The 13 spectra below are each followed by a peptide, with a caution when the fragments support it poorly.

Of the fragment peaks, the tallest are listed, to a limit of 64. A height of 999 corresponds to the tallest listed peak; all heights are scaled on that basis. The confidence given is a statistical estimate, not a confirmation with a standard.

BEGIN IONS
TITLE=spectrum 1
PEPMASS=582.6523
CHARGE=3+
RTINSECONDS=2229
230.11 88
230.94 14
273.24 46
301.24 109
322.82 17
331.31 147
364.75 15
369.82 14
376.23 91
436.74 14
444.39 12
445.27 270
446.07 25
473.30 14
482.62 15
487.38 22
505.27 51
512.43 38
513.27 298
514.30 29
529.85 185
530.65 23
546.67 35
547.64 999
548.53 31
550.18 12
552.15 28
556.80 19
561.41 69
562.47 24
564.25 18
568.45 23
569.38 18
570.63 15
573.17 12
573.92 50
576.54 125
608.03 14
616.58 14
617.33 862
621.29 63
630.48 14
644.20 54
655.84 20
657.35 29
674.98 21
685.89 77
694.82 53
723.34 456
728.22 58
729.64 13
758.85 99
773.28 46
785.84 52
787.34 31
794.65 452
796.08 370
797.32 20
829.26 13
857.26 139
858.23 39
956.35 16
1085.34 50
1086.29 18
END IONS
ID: (tmt)-APDSGAEVEREK(tmt)
Conf.: 99%
Mods: a TMT 6/10/11-plex tag on the N-terminus and a TMT 6/10/11-plex tag on K12 | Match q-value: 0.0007
Identified fragments: [(273.24, "a1"), (301.24, "b1"), (331.31, "y3 2+"), (376.23, "y1"), (445.27, "y5 2+"), (487.38, "y2-H2O"), (505.27, "y2"), (513.27, "b3"), (514.30, "b3 isotope"), (573.92, "y8 2+"), (576.54, "prec-H2O 3+"), (617.33, "y9 2+"), (621.29, "b10 2+"), (657.35, "b5"), (674.98, "y10 2+"), (685.89, "b11 2+"), (723.34, "y11 2+"), (728.22, "b6"), (857.26, "b7"), (858.23, "b7 isotope"), (1085.34, "b9"), (1086.29, "b9 isotope")]

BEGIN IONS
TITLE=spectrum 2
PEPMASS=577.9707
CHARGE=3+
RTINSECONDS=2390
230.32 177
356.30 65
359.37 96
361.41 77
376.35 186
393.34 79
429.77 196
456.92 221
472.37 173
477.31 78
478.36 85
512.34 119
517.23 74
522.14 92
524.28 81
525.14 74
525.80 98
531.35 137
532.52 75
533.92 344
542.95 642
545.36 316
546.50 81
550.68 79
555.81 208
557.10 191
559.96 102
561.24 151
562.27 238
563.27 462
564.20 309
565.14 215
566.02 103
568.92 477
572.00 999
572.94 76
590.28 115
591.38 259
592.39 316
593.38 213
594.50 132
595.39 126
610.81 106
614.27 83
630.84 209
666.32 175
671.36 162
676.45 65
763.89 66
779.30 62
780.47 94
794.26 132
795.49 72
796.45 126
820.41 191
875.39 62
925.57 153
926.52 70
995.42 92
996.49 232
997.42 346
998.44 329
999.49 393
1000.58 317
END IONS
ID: (tmt)-GPAGPGPGPGSGAAPEAR
Conf.: 99%
Mods: a TMT 6/10/11-plex tag on the N-terminus | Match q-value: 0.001
Identified fragments: [(356.30, "a2"), (456.92, "y10 2+"), (472.37, "y4"), (512.34, "b4"), (531.35, "b11 2+"), (533.92, "y12 2+"), (559.96, "b12 2+"), (562.27, "y13 2+"), (572.00, "prec-H2O 3+"), (591.38, "b5-H2O"), (610.81, "y14 2+"), (614.27, "y6"), (666.32, "b6"), (671.36, "y7"), (779.30, "b17 2+"), (820.41, "b8")]

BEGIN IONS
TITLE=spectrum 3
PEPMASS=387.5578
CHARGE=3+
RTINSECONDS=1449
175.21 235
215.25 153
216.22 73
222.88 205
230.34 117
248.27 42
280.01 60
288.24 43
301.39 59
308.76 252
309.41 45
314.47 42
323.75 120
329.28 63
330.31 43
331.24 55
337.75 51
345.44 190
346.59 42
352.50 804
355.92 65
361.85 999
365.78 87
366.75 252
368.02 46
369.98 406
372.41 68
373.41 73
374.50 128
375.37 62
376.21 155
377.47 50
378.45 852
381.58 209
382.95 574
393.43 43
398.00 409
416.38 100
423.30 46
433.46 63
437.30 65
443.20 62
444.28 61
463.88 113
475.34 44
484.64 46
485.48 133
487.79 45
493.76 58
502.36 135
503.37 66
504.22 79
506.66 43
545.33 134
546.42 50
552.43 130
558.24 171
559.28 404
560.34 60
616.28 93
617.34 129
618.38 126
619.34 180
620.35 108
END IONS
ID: (tmt)-VSEGDRLR
Conf.: 99%
Mods: a TMT 6/10/11-plex tag on the N-terminus | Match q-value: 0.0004
Identified fragments: [(175.21, "y1"), (222.88, "y3 2+"), (288.24, "y2"), (308.76, "y5 2+"), (329.28, "b1"), (381.58, "prec-H2O 3+"), (416.38, "b2"), (545.33, "b3"), (546.42, "b3 isotope"), (559.28, "y4"), (560.34, "y4 isotope"), (616.28, "y5")]

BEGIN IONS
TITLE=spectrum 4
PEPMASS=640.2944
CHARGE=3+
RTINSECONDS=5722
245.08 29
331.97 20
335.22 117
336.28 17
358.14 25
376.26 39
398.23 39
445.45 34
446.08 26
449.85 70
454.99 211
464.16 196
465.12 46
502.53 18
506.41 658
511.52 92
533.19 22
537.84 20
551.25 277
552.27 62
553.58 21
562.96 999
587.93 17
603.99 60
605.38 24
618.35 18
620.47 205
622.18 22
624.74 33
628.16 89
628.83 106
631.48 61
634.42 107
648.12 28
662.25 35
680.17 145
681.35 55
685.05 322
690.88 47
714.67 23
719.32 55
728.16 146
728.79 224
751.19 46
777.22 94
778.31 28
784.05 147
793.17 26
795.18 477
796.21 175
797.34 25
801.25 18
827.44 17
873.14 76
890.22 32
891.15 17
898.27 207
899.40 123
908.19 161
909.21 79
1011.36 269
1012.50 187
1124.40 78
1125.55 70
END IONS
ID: (tmt)-YQDDFLLDESEC(cam)R
Conf.: 99%
Mods: a TMT 6/10/11-plex tag on the N-terminus and carbamidomethylation on C12 | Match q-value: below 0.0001
Identified fragments: [(335.22, "y2"), (398.23, "y6 2+"), (454.99, "y7 2+"), (464.16, "y3"), (465.12, "y3 isotope"), (506.41, "b6 2+"), (511.52, "y8 2+"), (533.19, "y4-H2O"), (551.25, "y4"), (552.27, "y4 isotope"), (562.96, "b7 2+"), (620.47, "b8 2+"), (634.42, "prec-H2O 3+"), (662.25, "y5-H2O"), (680.17, "y5"), (681.35, "y5 isotope"), (685.05, "b9 2+"), (719.32, "b10-H2O 2+"), (728.79, "b10 2+"), (751.19, "b4"), (777.22, "y6-H2O"), (778.31, "y6-H2O isotope"), (784.05, "b11-H2O 2+"), (795.18, "y6"), (796.21, "y6 isotope"), (898.27, "b5"), (899.40, "b5 isotope"), (908.19, "y7"), (909.21, "y7 isotope"), (1011.36, "b6"), (1012.50, "b6 isotope"), (1124.40, "b7"), (1125.55, "b7 isotope")]

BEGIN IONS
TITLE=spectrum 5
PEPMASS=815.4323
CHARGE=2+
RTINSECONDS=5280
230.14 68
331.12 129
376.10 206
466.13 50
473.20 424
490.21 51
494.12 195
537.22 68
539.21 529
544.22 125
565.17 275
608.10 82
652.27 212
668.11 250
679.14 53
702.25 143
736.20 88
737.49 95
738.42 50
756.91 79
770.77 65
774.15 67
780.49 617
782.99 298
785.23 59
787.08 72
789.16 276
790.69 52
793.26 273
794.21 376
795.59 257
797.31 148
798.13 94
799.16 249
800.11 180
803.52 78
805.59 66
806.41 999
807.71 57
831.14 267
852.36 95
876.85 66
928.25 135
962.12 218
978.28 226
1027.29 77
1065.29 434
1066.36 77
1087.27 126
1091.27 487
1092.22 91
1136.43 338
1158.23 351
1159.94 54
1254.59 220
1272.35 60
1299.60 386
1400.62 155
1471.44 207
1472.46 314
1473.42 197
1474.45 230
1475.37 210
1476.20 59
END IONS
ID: (tmt)-TYASFYEYK(tmt)
Conf.: 99%
Mods: a TMT 6/10/11-plex tag on the N-terminus and a TMT 6/10/11-plex tag on K9 | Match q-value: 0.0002
Identified fragments: [(331.12, "b1"), (376.10, "y1"), (466.13, "a2"), (494.12, "b2"), (537.22, "a3"), (539.21, "y2"), (565.17, "b3"), (652.27, "b4"), (668.11, "y3"), (799.16, "b5"), (806.41, "prec-H2O 2+"), (831.14, "y4"), (962.12, "b6"), (978.28, "y5"), (1065.29, "y6"), (1066.36, "y6 isotope"), (1091.27, "b7"), (1092.22, "b7 isotope"), (1136.43, "y7"), (1254.59, "b8"), (1299.60, "y8")]

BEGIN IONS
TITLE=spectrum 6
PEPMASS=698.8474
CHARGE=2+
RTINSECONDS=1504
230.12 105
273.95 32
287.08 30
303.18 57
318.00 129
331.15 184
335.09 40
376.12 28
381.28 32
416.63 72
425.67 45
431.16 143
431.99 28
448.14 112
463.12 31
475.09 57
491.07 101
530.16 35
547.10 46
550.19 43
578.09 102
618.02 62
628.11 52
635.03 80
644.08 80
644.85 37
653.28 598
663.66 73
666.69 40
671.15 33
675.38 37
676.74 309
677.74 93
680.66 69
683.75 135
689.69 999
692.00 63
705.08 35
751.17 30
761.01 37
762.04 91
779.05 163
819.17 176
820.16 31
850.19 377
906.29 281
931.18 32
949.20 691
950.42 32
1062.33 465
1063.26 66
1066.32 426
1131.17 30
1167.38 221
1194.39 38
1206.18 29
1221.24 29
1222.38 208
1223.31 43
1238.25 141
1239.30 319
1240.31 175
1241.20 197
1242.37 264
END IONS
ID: (tmt)-TC(cam)SGGSAVLC(cam)R
Conf.: 99%
Mods: a TMT 6/10/11-plex tag on the N-terminus, carbamidomethylation on C2 and carbamidomethylation on C10 | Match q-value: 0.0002
Identified fragments: [(303.18, "a1"), (318.00, "y2-NH3"), (331.15, "b1"), (335.09, "y2"), (448.14, "y3"), (463.12, "a2"), (491.07, "b2"), (530.16, "y4-NH3"), (547.10, "y4"), (550.19, "a3"), (578.09, "b3"), (635.03, "b4"), (689.69, "prec-H2O 2+"), (692.00, "b5"), (751.17, "a6"), (779.05, "b6"), (819.17, "y8"), (820.16, "y8 isotope"), (850.19, "b7"), (906.29, "y9"), (931.18, "b8-H2O"), (949.20, "b8"), (1062.33, "b9"), (1063.26, "b9 isotope"), (1066.32, "y10"), (1194.39, "a10"), (1222.38, "b10"), (1223.31, "b10 isotope")]

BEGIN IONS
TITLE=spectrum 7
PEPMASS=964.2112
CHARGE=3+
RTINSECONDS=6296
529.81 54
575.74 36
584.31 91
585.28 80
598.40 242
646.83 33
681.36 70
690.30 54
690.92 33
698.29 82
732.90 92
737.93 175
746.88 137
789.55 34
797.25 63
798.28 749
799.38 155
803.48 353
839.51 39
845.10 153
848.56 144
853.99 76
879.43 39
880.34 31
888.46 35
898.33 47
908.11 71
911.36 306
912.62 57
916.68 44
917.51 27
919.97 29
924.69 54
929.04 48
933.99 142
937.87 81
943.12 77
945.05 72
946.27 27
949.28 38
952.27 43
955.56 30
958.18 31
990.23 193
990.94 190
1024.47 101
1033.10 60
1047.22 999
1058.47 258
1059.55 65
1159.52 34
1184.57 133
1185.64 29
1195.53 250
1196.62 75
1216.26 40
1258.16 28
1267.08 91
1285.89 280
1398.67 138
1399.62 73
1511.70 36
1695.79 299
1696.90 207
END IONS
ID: (tmt)-QGGLLVNFHPSILTC(cam)LLPQLTSPR
Conf.: 99%
Mods: a TMT 6/10/11-plex tag on the N-terminus and carbamidomethylation on C15 | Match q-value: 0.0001
Identified fragments: [(598.40, "b9 2+"), (646.83, "b10 2+"), (690.30, "b11 2+"), (698.29, "b5"), (737.93, "b12-H2O 2+"), (746.88, "b12 2+"), (797.25, "b6"), (798.28, "y7"), (799.38, "y7 isotope"), (803.48, "b13 2+"), (845.10, "y23 3+ or b14-H2O 2+"), (848.56, "y15 2+"), (853.99, "b14 2+"), (911.36, "y8 or b7"), (933.99, "b15 2+"), (990.23, "y17 2+ or b16 2+"), (1024.47, "y9"), (1047.22, "b17 2+"), (1058.47, "b8"), (1059.55, "b8 isotope"), (1159.52, "b19 2+"), (1184.57, "y10"), (1185.64, "y10 isotope"), (1195.53, "b9"), (1196.62, "b9 isotope"), (1216.26, "b20 2+"), (1267.08, "y23 2+ or b21 2+"), (1398.67, "y12"), (1399.62, "y12 isotope"), (1511.70, "y13"), (1695.79, "y15"), (1696.90, "y15 isotope")]

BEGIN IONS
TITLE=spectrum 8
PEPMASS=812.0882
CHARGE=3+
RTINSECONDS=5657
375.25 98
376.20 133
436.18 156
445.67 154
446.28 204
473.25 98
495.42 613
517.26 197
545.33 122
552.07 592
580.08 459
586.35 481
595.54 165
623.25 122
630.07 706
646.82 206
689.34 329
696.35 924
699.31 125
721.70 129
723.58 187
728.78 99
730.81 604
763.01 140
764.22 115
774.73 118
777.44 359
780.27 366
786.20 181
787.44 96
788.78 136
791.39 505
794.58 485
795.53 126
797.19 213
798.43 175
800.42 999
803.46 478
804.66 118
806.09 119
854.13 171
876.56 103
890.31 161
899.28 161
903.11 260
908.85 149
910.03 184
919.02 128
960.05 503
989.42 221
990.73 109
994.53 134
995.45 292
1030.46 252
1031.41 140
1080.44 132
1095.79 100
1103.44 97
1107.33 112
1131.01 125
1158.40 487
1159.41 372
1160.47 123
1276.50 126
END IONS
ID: (tmt)-C(cam)LC(cam)NLVLSSPTAQMLAAEAR
Conf.: 99%
Mods: a TMT 6/10/11-plex tag on the N-terminus, carbamidomethylation on C1 and carbamidomethylation on C3 | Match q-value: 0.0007
Identified fragments: [(375.25, "y3"), (446.28, "y4"), (517.26, "y5"), (580.08, "y11 2+"), (623.25, "y12 2+"), (630.07, "y6"), (723.58, "y14 2+"), (777.44, "b4"), (806.09, "prec-H2O 3+"), (890.31, "b5"), (903.11, "b14 2+"), (989.42, "b6"), (1030.46, "b17 2+"), (1158.40, "y11"), (1159.41, "y11 isotope"), (1276.50, "b9")]

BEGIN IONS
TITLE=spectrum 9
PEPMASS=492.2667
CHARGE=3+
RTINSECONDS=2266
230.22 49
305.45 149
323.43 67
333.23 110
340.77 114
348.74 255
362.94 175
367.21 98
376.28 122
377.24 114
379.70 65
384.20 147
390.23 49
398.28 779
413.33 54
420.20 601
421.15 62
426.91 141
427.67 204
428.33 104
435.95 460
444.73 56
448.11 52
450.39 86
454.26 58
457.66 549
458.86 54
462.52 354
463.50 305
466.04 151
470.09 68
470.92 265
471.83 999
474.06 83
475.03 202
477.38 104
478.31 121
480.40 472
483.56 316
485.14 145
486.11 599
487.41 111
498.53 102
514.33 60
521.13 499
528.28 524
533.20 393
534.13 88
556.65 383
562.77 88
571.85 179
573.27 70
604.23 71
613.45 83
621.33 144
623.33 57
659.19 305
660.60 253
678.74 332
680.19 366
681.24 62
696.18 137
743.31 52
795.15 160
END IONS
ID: (tmt)-HEAEVFLSTGR
Conf.: 99%
Mods: a TMT 6/10/11-plex tag on the N-terminus | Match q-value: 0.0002
Identified fragments: [(333.23, "y3"), (340.77, "y6 2+"), (348.74, "b4 2+"), (367.21, "b1"), (390.23, "y7 2+"), (398.28, "b5 2+"), (420.20, "y4"), (421.15, "y4 isotope"), (471.83, "b6 2+"), (486.11, "prec-H2O 3+"), (528.28, "b7 2+"), (533.20, "y5"), (534.13, "y5 isotope"), (562.77, "b8-H2O 2+"), (571.85, "b8 2+"), (613.45, "b9-H2O 2+"), (680.19, "y6"), (681.24, "y6 isotope"), (696.18, "b4"), (795.15, "b5")]

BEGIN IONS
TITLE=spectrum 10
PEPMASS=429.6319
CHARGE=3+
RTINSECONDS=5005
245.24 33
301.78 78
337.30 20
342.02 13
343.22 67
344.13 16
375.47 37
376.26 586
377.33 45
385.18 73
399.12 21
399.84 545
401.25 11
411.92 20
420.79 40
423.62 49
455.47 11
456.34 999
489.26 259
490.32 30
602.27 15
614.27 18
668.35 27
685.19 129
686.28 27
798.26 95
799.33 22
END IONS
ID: (tmt)-ISALALLK(tmt)
Conf.: 80%
Not ruled out: something else 20%
Identified fragments: [(245.24, "y2 2+"), (301.78, "y3 2+"), (337.30, "y4 2+"), (376.26, "y1"), (377.33, "y1 isotope"), (399.84, "b6 2+"), (423.62, "prec-H2O 3+"), (456.34, "b7 2+"), (489.26, "y2"), (490.32, "y2 isotope"), (614.27, "b4"), (685.19, "b5"), (686.28, "b5 isotope"), (798.26, "b6"), (799.33, "b6 isotope")]

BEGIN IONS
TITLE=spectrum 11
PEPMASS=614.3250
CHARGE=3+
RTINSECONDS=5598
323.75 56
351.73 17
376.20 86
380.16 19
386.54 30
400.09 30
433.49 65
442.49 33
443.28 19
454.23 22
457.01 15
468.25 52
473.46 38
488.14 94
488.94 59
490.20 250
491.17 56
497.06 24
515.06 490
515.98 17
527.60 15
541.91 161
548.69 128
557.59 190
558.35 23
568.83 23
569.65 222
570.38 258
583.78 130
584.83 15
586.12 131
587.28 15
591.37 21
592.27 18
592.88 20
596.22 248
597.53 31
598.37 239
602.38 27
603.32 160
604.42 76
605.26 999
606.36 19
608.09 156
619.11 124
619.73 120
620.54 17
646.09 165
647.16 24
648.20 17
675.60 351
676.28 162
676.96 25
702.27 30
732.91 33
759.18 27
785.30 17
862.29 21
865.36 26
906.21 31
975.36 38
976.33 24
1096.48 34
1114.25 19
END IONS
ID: (tmt)-STAWPYFLPM(ox)LNR
Conf.: 90%
Mods: a TMT 6/10/11-plex tag on the N-terminus and oxidation on M10 | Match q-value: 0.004
Identified fragments: [(400.09, "b2-H2O"), (468.25, "b6 2+"), (541.91, "b7 2+"), (583.78, "y9 2+"), (598.37, "b8 2+"), (646.09, "y5"), (647.16, "y5 isotope"), (759.18, "y6"), (906.21, "y7")]

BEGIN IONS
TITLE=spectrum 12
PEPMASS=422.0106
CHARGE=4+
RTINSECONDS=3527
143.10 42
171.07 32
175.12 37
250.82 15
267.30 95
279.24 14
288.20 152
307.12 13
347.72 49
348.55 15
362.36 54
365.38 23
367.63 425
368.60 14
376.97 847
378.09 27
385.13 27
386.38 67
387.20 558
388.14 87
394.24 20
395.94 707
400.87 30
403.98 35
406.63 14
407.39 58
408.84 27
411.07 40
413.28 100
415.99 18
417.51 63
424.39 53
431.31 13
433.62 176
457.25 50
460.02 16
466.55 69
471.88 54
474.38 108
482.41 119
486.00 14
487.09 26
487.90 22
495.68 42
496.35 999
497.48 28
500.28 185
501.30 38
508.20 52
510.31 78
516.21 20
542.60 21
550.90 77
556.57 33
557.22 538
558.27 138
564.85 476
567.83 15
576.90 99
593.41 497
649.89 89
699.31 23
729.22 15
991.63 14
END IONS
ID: (tmt)-FRPLTFHGLVLR
Conf.: 99%
Mods: a TMT 6/10/11-plex tag on the N-terminus | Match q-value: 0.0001
Identified fragments: [(175.12, "y1"), (267.30, "b2 2+"), (288.20, "y2"), (347.72, "y6 2+"), (376.97, "b7 3+ or b1"), (387.20, "y3"), (388.14, "y3 isotope"), (395.94, "b8 3+"), (433.62, "b9 3+"), (471.88, "y8 2+"), (482.41, "y4-H2O"), (496.35, "b6 2+"), (500.28, "y4"), (501.30, "y4 isotope"), (557.22, "y5"), (558.27, "y5 isotope"), (564.85, "b7 2+"), (576.90, "y10 2+"), (593.41, "b8 2+"), (649.89, "b9 2+"), (699.31, "b10 2+")]

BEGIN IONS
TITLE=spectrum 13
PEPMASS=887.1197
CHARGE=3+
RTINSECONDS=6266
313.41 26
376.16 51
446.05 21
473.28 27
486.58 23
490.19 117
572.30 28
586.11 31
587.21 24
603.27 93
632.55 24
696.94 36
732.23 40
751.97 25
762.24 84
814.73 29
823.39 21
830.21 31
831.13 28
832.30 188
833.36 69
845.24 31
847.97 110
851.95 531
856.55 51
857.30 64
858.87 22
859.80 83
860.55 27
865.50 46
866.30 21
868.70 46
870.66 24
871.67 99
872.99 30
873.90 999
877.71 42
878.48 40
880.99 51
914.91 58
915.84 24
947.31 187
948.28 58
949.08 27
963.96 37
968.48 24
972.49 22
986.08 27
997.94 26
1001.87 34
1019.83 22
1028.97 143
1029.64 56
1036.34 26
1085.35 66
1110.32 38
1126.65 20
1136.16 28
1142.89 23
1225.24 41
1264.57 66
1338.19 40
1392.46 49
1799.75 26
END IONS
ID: (tmt)-DNIFIDPGYQMFEQELNK(tmt)
Conf.: 99%
Mods: a TMT 6/10/11-plex tag on the N-terminus and a TMT 6/10/11-plex tag on K18 | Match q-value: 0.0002
Identified fragments: [(376.16, "y1"), (490.19, "y2"), (572.30, "b3"), (603.27, "y3"), (696.94, "b10 2+"), (732.23, "y4"), (762.24, "b11 2+"), (832.30, "b5"), (833.36, "b5 isotope"), (847.97, "y12-H2O 2+"), (947.31, "b6"), (948.28, "b6 isotope"), (972.49, "y6-NH3"), (1019.83, "b15-H2O 2+"), (1028.97, "b15 2+"), (1085.35, "b16 2+"), (1264.57, "b9"), (1392.46, "b10"), (1799.75, "b13")]

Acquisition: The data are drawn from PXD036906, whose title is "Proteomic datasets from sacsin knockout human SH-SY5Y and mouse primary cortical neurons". The sample originates from Mus musculus. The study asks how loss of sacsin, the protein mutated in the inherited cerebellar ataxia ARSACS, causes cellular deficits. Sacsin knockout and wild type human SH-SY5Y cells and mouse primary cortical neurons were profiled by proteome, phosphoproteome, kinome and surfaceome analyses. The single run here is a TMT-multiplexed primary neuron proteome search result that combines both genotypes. The digestion used trypsin. Which fragmentation method? CID. The fragment scans are low resolution (about ±0.5 m/z).